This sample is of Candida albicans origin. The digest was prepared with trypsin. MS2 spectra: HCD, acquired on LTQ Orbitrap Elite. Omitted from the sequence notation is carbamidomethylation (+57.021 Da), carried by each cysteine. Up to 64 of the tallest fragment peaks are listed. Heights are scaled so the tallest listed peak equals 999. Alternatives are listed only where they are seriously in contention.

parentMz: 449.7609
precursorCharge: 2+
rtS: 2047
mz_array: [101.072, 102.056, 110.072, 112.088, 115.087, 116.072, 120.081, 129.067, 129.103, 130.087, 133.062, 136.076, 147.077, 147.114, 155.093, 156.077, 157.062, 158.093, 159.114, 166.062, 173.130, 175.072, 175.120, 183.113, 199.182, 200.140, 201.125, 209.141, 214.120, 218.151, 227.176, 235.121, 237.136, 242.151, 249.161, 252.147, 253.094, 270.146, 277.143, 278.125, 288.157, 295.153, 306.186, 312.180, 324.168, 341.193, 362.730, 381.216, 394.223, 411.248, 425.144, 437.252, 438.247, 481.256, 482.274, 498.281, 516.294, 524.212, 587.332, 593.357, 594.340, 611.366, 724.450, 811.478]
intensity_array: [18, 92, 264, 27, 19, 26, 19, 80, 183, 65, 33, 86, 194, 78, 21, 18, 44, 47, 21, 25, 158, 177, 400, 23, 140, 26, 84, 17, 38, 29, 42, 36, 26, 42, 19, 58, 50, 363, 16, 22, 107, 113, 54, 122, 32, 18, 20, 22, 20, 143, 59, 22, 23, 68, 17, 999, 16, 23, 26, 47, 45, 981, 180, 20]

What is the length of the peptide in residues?
8 residues.

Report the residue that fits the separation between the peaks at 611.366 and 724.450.
A difference of 113.084 is observed; it matches leucine or isoleucine (L/I), residue mass 113.084.

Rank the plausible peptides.
SSIISVHR
Confidence: confident
Other candidates: none

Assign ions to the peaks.
* 110.072 = imm. H
* 112.088 = imm. R-NH3
* 147.077 = a2
* 157.062 = b2-H2O
* 158.093 = y1-NH3
* 173.130 = internal-SI-CO
* 175.072 = b2
* 175.120 = y1
* 183.113 = internal-SI-H2O
* 199.182 = internal-II-CO
* 201.125 = internal-SI
* 209.141 = internal-VH-CO
* 227.176 = internal-II
* 237.136 = internal-VH
* 270.146 = b3-H2O
* 288.157 = b3
* 295.153 = y2-NH3
* 306.186 = y5(2+)
* 312.180 = y2
* 324.168 = internal-SVH
* 362.730 = y6(2+)
* 394.223 = y3-NH3
* 411.248 = y3
* 437.252 = internal-ISVH
* 481.256 = y4-NH3
* 498.281 = y4
* 593.357 = y5-H2O
* 594.340 = y5-NH3
* 611.366 = y5
* 724.450 = y6
* 811.478 = y7